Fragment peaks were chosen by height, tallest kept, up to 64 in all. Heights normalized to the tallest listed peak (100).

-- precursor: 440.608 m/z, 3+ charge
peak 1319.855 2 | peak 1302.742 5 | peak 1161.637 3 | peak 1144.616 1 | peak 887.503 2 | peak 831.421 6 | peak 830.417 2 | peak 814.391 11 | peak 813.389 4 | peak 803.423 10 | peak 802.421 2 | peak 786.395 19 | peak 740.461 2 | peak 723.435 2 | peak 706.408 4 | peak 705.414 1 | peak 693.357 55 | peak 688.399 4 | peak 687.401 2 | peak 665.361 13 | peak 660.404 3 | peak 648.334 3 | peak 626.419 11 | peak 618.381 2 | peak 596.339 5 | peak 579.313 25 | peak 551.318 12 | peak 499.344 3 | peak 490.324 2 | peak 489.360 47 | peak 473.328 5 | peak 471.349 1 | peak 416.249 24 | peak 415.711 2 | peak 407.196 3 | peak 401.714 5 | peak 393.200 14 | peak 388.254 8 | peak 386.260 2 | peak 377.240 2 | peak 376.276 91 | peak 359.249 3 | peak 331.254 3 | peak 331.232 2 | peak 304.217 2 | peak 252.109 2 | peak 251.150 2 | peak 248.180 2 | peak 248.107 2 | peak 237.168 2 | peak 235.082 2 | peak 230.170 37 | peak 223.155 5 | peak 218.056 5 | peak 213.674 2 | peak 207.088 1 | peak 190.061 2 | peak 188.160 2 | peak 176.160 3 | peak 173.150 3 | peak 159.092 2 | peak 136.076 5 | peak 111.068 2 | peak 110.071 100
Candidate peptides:
1) (tmt)-FIQSAAPK(tmt) | 0.98
Modified residues: a TMT 6/10/11-plex tag on the N-terminus and a TMT 6/10/11-plex tag on K8; Calculated monoisotopic mass: 1318.8015 Da; Intensity explained: 25%; Bonds covered: 6 of 7; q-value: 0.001; Protein: Protein FAM3B (FAM3B, P58499); Organism: Homo sapiens; Precursor neutral mass: 1318.802 Da
Annotation:
peak 1319.855 2 unknown | peak 1302.742 5 unknown | peak 1161.637 3 unknown | peak 1144.616 1 unknown | peak 887.503 2 unknown | peak 831.421 6 unknown | peak 830.417 2 unknown | peak 814.391 11 unknown | peak 813.389 4 unknown | peak 803.423 10 unknown | peak 802.421 2 unknown | peak 786.395 19 unknown | peak 740.461 2 unknown | peak 723.435 2 unknown | peak 706.408 4 unknown | peak 705.414 1 b4 | peak 693.357 55 unknown | peak 688.399 4 unknown | peak 687.401 2 b4-H2O | peak 665.361 13 unknown | peak 660.404 3 p²⁺ | peak 648.334 3 unknown | peak 626.419 11 unknown | peak 618.381 2 b3 | peak 596.339 5 unknown | peak 579.313 25 unknown | peak 551.318 12 unknown | peak 499.344 3 unknown | peak 490.324 2 b2 | peak 489.360 47 unknown | peak 473.328 5 y2 | peak 471.349 1 unknown | peak 416.249 24 unknown | peak 415.711 2 unknown | peak 407.196 3 unknown | peak 401.714 5 unknown | peak 393.200 14 unknown | peak 388.254 8 unknown | peak 386.260 2 unknown | peak 377.240 2 b1 | peak 376.276 91 y1 | peak 359.249 3 y1-NH3 | peak 331.254 3 unknown | peak 331.232 2 unknown | peak 304.217 2 unknown | peak 252.109 2 unknown | peak 251.150 2 unknown | peak 248.180 2 unknown | peak 248.107 2 unknown | peak 237.168 2 y2²⁺ | peak 235.082 2 unknown | peak 230.170 37 whole tag | peak 223.155 5 unknown | peak 218.056 5 unknown | peak 213.674 2 unknown | peak 207.088 1 unknown | peak 190.061 2 unknown | peak 188.160 2 unknown | peak 176.160 3 unknown | peak 173.150 3 unknown | peak 159.092 2 unknown | peak 136.076 5 unknown | peak 111.068 2 unknown | peak 110.071 100 unknown

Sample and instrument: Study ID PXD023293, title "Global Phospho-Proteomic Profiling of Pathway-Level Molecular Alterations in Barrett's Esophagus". Organism of origin: Homo sapiens. The sample: material: esophageal biopsy; multiplexed: Barrett's esophagus, paired adjacent normal and non-Barrett's control biopsies. The proteins underwent trypsin digestion. MS/MS acquired on Q Exactive HF-X. Multiply charged fragments may be listed at their singly charged m/z, since the data were charge-deconvoluted.